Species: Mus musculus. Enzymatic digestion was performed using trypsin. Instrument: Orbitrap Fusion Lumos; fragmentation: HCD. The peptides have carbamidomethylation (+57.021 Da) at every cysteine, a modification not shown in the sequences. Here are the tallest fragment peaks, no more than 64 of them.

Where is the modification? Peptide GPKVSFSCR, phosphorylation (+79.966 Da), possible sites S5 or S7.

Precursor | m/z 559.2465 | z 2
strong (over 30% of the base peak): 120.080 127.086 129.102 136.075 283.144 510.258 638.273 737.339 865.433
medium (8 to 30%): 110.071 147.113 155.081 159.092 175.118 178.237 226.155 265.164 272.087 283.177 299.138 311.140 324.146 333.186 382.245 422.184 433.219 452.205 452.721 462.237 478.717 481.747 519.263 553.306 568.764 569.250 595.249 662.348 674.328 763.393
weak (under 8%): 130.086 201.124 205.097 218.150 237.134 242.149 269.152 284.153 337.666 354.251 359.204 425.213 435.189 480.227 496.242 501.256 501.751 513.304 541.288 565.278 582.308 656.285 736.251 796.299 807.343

The site is S5, that is, GPKVS(ph)FSCR. y3 at 422.184 and y4 at 569.250 will fit S5 but will not fit S7.

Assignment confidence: very high
Peak labels: y1 = 175.12 | y3 = 422.18 | y4 = 569.25 | y5 = 736.25 | b2 = 155.08 | b3 = 283.18 | b4 = 382.25 | y5-H3PO4 = 638.27 | y6-H3PO4 = 737.34 | y7-H3PO4 = 865.43 | y7-H3PO4²⁺ = 433.22 | y8-H3PO4²⁺ = 481.75 | b3-H2O = 265.16 | a2 = 127.09 | a4 = 354.25 | parent-H3PO4²⁺ = 510.26 | internal PK = 226.16 | imm F = 120.08